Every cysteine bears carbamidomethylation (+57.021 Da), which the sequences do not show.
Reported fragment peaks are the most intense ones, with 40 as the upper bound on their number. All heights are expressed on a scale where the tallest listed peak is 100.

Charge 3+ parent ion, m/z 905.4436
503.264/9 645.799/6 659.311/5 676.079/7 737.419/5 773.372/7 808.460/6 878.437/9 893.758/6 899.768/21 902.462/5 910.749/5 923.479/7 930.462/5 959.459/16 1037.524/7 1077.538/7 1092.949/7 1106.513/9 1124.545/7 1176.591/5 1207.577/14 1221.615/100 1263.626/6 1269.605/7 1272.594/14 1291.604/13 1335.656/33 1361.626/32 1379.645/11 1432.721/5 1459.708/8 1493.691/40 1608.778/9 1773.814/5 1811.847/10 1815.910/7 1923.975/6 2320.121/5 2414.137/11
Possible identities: {"YHPDFLWFTTANPSNDATTAFGLK": "very high"}
Molecular formula: C127H176N30O37; Calculated mass: 2713.2813 Da; Precursor error: +10.2 ppm; Share of listed intensity explained: 71%; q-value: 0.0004; Observed mass: 2713.309 Da
Fragment annotation:
- b10-H2O 2+, 645.799
- y7, 737.419
- b6, 773.372
- y8, 808.460
- y17 2+, 878.437
- precursor-NH3 3+, 899.768
- y9, 923.479
- b7, 959.459
- y10, 1037.524
- b8, 1106.513
- y11, 1124.545
- b9, 1207.577
- y12, 1221.615
- y13, 1335.656
- b11-H2O, 1361.626
- b11, 1379.645
- b12, 1493.691
- y16, 1608.778
- b15-H2O, 1773.814
- y22, 2414.137

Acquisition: Taxonomy: Pythium sp. PV So7. The proteins underwent trypsin digestion. Instrument | Bruker Daltonics micrOTOF series.